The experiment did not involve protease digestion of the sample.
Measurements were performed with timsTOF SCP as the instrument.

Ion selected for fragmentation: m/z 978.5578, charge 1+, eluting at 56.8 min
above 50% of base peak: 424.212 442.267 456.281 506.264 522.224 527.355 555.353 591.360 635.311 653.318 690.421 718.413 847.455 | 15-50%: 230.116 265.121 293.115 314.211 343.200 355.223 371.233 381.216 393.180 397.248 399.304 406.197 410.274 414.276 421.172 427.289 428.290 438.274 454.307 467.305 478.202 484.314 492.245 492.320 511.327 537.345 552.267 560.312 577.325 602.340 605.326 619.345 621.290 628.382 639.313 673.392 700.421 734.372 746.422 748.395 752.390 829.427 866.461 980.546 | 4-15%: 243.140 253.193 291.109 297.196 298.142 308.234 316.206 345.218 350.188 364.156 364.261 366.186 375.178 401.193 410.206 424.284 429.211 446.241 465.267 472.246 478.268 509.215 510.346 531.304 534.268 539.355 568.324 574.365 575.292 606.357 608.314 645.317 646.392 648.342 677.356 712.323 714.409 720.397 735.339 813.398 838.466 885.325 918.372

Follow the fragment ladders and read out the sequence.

Precursor neutral mass is 977.551 Da (m/z 978.5578, charge state 1+).

y series read C-terminus first; origin at water plus a proton (19.018):
y(n) 424.212: +405.194 = residues not identified by this step
y(n) 552.267: +128.055 = perhaps Q, or A + G (order unknown)
y(n) 653.318: +101.051 = T
y(n) 752.390: +99.072 = V
Delta mass, final y ion to intact peptide (MH+): 226.17 = a mass that would fit L/I + L/I

Series: b; read from: N-terminus; start: a proton (1.007):
b(n) 427.289: +426.282 = residues not identified by this step
b(n) 484.314: +57.025 = G
b(n) 555.353: +71.039 = A
b(n) 718.413: +163.060 = Y
b(n) 847.455: +129.042 = E
Subtract the last b ion from the whole peptide (MH+, less water): 113.09 = L/I

Together the steps give {226.17}VTGAYEL, with each open stretch written as its mass. Read L as L or I.

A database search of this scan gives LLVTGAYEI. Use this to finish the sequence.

226.17: LL, 226.168 by calculation
The whole peptide comes to 977.543 Da, against 977.551 measured.

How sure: 99%
Ions assigned: 635.31: y6-H2O; 555.35: b6; 527.36: a6; 653.32: y6; 718.41: b7; 424.21: y3; 847.46: b8; 690.42: a7; 537.35: b6-H2O; 393.18: int. TGAY; 752.39: y7; 421.17: int. GAYE; 484.31: b5; 734.37: y7-H2O; 314.21: int. LVT; 552.27: y5; 230.12: int. TGA; 399.30: a4; 406.20: y3-H2O; 427.29: b4; 371.23: int. LVTG; 534.27: y5-H2O; 364.16: int. AYE